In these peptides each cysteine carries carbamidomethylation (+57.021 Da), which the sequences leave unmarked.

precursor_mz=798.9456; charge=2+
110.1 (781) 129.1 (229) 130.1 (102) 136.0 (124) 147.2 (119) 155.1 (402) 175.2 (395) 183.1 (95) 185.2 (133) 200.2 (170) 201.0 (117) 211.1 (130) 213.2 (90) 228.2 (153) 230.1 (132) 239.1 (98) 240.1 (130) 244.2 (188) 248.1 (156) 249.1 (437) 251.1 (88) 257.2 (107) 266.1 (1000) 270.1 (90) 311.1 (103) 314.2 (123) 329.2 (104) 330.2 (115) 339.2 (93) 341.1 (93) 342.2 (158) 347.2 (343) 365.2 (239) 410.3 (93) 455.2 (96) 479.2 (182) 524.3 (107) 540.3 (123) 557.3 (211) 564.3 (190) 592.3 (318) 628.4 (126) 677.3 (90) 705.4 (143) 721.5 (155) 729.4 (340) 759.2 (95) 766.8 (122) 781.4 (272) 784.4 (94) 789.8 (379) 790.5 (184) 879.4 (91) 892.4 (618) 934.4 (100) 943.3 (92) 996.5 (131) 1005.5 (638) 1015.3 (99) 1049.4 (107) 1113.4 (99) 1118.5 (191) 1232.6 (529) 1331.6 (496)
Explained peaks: y1 at 175.2; y5 at 557.3; y6 at 628.4; y7 at 729.4; y8 at 892.4; y9 at 1005.5; y10 at 1118.5; y11 at 1232.6; y12 at 1331.6; b2 at 266.1; b3 at 365.2; b4 at 479.2; b5 at 592.3; b6 at 705.4; y2-H2O at 270.1; y3-H2O at 341.1; y3-NH3 at 342.2; y5-NH3 at 540.3; b2-H2O at 248.1; b2-NH3 at 249.1; b3-H2O at 347.2; a5 at 564.3; a6 at 677.3; p-H2O++ at 789.8; imm Y at 136.0
Possible sequences:
- HQVNILYTAPTAIR | firm, 99%
Chemical formula: C72H117N21O20
Theoretical neutral mass: 1595.8784 Da
Mass error: -1.1 ppm
Matched intensity: 57%
Bond coverage: 9 of 13
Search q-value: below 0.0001
Measured neutral mass: 1595.877 Da
Order not fixed by the main ion series: H1-Q2, P10-I13

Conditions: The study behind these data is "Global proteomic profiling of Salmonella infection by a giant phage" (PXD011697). Organism(s): Salmonella phage SPN3US. The study asks whether mass spectrometry can characterise the proteome of the giant Salmonella phage SPN3US during liquid infection of Salmonella Typhimurium. Cultures were infected with phage or mock-infected with buffer and sampled at several time points after infection. Whole-cell proteins were separated by SDS-PAGE and each lane was cut into slices for LC-MS/MS. The sample: material: cells; medium: M9CA medium with glucose. Peptides were produced with trypsin as the protease. Which instrument? Orbitrap Fusion Lumos. Fragment m/z values are accurate only to about 0.5.